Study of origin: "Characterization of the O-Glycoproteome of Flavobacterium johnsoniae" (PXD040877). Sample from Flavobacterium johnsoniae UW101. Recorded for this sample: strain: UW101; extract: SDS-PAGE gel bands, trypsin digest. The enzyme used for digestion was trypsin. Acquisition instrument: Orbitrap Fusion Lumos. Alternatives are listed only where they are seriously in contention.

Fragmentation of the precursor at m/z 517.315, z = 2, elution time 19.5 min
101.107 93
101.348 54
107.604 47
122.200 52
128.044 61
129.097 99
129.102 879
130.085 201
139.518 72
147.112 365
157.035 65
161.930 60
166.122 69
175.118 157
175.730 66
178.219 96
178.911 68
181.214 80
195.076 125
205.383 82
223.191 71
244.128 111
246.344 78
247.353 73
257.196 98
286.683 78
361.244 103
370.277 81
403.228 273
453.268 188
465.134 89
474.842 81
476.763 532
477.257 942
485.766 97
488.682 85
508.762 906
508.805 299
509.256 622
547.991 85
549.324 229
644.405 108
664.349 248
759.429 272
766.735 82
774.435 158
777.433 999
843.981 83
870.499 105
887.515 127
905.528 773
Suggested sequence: KKLDTSTIK
Confidence: almost certain, 99%
Cleavages seen: 7 of 8; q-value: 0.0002; Organism: Flavobacterium johnsoniae; Neutral mass: 1032.615 Da; Stretches of unproven order: T5-S6
Annotation:
- 147.112: y(1) +K
- 361.244: y(3) +TI
- 549.324: y(5) +TS
- 664.349: y(6) +D
- 777.433: y(7) +L
- 905.528: y(8) +K
- 453.268: y(8)++
- 257.196: b(2) +KK
- 370.277: b(3) +L
- 774.435: b(7)
- 887.515: b(8) +I
- 129.102: y(1)-H2O
- 130.085: y(1)-NH3
- 759.429: y(7)-H2O
- 870.499: b(8)-NH3
- 101.107: a(1)
- 508.805: p-NH3++